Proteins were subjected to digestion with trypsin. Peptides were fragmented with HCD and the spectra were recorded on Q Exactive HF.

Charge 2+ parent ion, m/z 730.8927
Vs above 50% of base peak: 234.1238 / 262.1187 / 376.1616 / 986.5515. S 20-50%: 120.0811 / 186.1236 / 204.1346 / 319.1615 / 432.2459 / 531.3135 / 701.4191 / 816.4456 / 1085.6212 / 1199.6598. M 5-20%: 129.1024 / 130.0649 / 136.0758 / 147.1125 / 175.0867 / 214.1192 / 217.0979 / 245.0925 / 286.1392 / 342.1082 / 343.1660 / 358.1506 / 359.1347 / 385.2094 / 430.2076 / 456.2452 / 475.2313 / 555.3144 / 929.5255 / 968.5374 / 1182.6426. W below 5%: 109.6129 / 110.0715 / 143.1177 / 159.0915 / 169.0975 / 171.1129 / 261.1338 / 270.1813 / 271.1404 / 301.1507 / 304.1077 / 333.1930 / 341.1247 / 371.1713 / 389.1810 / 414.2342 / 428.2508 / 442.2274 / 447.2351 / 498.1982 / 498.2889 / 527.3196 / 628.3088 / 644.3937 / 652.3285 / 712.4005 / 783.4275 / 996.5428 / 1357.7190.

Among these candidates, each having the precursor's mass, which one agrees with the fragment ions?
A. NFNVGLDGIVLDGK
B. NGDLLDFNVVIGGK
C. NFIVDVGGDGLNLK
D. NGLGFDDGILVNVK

A
In terms of matched b and y ions, the counts are 15 for A, 3 for B, 3 for C and 1 for D.

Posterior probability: 0.99
Marked peaks:
147.1125	y1
204.1346	y2
319.1615	y3
432.2459	y4
531.3135	y5
644.3937	y6
701.4191	y7
816.4456	y8
929.5255	y9
986.5515	y10
1085.6212	y11
1199.6598	y12
262.1187	b2
376.1616	b3
475.2313	b4
129.1024	y1-H2O
186.1236	y2-H2O
301.1507	y3-H2O
414.2342	y4-H2O
968.5374	y10-H2O
1182.6426	y12-NH3
245.0925	b2-NH3
358.1506	b3-H2O
359.1347	b3-NH3
628.3088	b6-NH3
234.1238	a2
447.2351	a4
143.1177	int. GL-CO
171.1129	int. GL
214.1192	int. NV
270.1813	int. VGL
271.1404	int. NVG
286.1392	int. GLD
385.2094	int. VGLD
120.0811	imm F